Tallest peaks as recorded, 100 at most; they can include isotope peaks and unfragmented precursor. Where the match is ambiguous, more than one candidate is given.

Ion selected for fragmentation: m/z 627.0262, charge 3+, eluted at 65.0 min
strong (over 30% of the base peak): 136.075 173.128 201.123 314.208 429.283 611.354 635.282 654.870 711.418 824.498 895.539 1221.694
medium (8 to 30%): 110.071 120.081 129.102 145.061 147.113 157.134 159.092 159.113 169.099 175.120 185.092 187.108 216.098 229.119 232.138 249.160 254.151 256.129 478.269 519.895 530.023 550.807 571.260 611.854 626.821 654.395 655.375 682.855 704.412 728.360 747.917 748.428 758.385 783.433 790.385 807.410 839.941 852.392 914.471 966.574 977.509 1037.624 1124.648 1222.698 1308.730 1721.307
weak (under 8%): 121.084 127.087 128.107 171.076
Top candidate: SLLASVSPSAAALGPGAPGKK
ID confidence: 99%
Modifications: none
Calculated monoisotopic mass: 1878.0575 Da
Explained intensity: 62%
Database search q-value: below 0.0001
Neutral mass: 1878.057 Da
What each peak is:
- y1-H2O, 129.102
- y1, 147.113
- SV-CO internal, 159.113
- AP internal, 169.099
- a2, 173.128
- SP internal, 185.092
- SV internal, 187.108
- b2, 201.123
- PSA internal, 256.129
- b3, 314.208
- y4, 429.283
- y14^2, 611.354
- y14^2 13C, 611.854
- y7, 654.395
- y15^2, 654.870
- y15^2 13C, 655.375
- y16^2, 704.412
- y8, 711.418
- y17^2, 747.917
- y18^2, 783.433
- y9, 824.498
- y10, 895.539
- y11, 966.574
- y12, 1037.624
- y13, 1124.648
- y14, 1221.694
- y14 13C, 1222.698
- y15, 1308.730

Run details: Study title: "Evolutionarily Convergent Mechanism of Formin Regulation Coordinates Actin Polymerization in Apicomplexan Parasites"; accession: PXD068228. This one is from Toxoplasma gondii ME49. Sample details: strain: ME49; extract: in-gel tryptic digest. Proteins were subjected to digestion with trypsin. MS instrument: Orbitrap Eclipse.